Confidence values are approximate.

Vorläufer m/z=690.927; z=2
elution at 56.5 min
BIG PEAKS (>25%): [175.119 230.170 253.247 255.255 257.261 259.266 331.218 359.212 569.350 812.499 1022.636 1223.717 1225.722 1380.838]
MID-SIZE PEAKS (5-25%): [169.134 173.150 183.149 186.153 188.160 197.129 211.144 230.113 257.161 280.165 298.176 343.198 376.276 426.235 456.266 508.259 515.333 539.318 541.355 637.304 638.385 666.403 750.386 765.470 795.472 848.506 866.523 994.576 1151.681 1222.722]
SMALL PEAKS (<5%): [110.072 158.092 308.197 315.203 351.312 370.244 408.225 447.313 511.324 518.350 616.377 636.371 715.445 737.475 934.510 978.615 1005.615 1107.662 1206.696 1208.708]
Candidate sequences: {"[+229.1629]-EPIPVTQLVR": 0.99}
Elemental formula: C60[13C]4H110N15[15N]O17; Calculated monoisotopic mass: 1379.8339 Da; Bond coverage: 9 of 9; Measured neutral mass: 1379.839 Da; Stretches of unproven order: none
Assignments: 175.119: y1+ +R | 515.333: y4+ +QLV | 616.377: y5+ +T | 715.445: y6+ +V | 812.499: y7+ +P | 1022.636: y9+ +PI | 359.212: b1+ +[+229.1629]-E | 456.266: b2+ +P | 569.350: b3+ +I | 666.403: b4+ +P | 765.470: b5+ +V | 866.523: b6+ +T | 994.576: b7+ +Q | 1107.662: b8+ +L | 158.092: y1-NH3+ | 257.161: y2-NH3+ | 370.244: y3-NH3+ | 795.472: y7-NH3+ | 1005.615: y9-NH3+ | 848.506: b6-H2O+ | 331.218: a1+ | 541.355: a3+ | 737.475: a5+ | 1380.838: precursor+ | 280.165: int. PVT-H2O | 298.176: int. PVT | 308.197: int. PIP | 343.198: int. TQL | 426.235: int. PVTQ | 539.318: int. PVTQL | 636.371: int. PIPVTQ | 638.385: int. PVTQLV | 230.170: intact tag

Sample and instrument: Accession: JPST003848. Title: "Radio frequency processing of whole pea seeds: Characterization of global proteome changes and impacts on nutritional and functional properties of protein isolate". Material from Lathyrus oleraceus subsp. oleraceus was analysed. Recorded for this sample: material: seed protein isolate. Proteins were cut into peptides with trypsin. MS/MS acquired on Q Exactive.